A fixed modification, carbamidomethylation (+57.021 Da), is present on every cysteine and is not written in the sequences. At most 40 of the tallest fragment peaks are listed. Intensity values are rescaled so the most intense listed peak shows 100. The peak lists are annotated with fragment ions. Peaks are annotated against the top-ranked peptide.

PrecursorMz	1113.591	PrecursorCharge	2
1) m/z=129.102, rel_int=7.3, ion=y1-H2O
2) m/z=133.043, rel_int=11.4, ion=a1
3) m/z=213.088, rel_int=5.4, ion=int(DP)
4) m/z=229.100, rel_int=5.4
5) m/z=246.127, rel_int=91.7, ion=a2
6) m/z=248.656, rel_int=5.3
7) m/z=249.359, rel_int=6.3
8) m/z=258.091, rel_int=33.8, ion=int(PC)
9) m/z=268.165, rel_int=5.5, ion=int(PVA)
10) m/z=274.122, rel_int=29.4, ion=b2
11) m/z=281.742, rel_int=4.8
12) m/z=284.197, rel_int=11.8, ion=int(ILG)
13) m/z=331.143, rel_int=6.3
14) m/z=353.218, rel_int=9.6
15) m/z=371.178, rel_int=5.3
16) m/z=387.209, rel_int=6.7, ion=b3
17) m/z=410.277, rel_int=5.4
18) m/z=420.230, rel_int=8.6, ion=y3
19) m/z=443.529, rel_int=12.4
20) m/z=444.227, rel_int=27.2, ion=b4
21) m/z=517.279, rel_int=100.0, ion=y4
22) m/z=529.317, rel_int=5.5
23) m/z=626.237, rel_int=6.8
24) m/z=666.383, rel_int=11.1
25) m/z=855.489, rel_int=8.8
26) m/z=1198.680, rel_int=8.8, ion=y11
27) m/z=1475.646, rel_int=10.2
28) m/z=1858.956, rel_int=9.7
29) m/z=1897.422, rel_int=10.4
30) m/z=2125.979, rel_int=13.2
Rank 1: CILGLVCDPVAGLVEIPCIK
How sure: 90%
Runners-up: none found
Modifications: only the fixed ones | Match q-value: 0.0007 | Order not fixed by the main ion series: C1-I2, L5-P9, V10-I16, C18-K20

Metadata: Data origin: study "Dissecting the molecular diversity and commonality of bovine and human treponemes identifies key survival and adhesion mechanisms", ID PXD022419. Experimental condition: material: cell pellet. The enzyme used for digestion was trypsin. The instrument was Q Exactive.